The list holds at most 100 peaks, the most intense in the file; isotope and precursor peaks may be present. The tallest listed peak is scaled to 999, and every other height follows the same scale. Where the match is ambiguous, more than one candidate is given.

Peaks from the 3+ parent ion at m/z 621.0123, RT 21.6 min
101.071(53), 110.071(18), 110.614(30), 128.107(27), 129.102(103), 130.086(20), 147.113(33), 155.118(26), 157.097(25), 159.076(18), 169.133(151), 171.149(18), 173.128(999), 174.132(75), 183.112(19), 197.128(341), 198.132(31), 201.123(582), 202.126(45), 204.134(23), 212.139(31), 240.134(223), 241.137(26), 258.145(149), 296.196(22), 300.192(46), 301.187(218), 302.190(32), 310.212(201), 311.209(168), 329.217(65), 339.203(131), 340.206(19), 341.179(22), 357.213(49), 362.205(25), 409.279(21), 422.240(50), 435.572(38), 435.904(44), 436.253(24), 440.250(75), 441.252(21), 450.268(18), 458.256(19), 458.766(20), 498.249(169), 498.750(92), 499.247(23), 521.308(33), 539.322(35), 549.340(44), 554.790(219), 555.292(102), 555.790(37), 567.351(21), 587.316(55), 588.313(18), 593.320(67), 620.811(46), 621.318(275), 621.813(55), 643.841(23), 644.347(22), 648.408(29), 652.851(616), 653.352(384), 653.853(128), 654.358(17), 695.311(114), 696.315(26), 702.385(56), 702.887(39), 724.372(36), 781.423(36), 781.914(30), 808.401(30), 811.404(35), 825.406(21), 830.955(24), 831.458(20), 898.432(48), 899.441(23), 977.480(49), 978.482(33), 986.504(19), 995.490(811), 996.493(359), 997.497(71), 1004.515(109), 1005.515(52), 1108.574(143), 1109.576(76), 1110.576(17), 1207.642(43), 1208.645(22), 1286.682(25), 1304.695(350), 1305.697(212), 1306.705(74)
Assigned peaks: y1 147.11; y2 204.13; y3 301.19; y6 587.32; y7 724.37; y8 811.40; y9 898.43; y10 995.49; y10++ 498.25; y11 1108.57; y11++ 554.79; y12 1207.64; y13 1304.70; y13++ 652.85; y14++ 702.39; y16++ 781.42; y17++ 830.96; b2 201.12; b3 300.19; b4 357.21; b5 458.26; y1-H2O 129.10; y1-NH3 130.09; y10-H2O 977.48; y13-H2O 1286.68; y13-H2O++ 643.84; b2-H2O 183.11; b4-H2O 339.20; b5-H2O 440.25; b6-H2O 539.32; a2 173.13; a4 329.22; internal VG 157.10; internal GT 159.08; internal VP-CO 169.13; internal VP 197.13; internal VGT-H2O 240.13; internal VGT 258.15; internal VPV 296.20; internal PVL 310.21; internal VPVL 409.28; imm. Q 101.07; imm. H 110.07; a2 13C 174.13; internal VP 13C 198.13; b2 13C 202.13; internal VGT-H2O 13C 241.14; y3 13C 302.19; b4-H2O 13C 340.21; b5-H2O 13C 441.25; y10++ 13C 498.75; y11++ 13C 555.29; y11++ 13C2 555.79; y13-H2O++ 13C 644.35; y13++ 13C 653.35; y13++ 13C2 653.85; y13++ 13C3 654.36; y14++ 13C 702.89; y17++ 13C 831.46; y9 13C 899.44; y10-H2O 13C 978.48; y10 13C 996.49; y10 13C2 997.50; y11 13C 1109.58; y11 13C2 1110.58; y12 13C 1208.65; y13 13C 1305.70; y13 13C2 1306.71
Candidates, best first:
1. TVVGTVPVLPSSHGTQPGK | 99%
Formula: C82H137N23O26; Calculated mass: 1860.0105 Da; Error: +2.4 ppm; Matched intensity: 84%; Protein: DUF4398 domain-containing protein (Amuc_1904, B2UNK2); Protein positions: 129-147; Precursor neutral mass: 1860.015 Da

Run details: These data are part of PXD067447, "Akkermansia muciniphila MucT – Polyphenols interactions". organism=Akkermansia muciniphila ATCC BAA-835. Conditions of this sample: strain: MucT (ATCC BAA-835); material: cells; medium: basal medium; treatment: vehicle control; time: 21 h. The peptides result from digestion with trypsin. MS/MS on Orbitrap Exploris 480, fragmentation by HCD.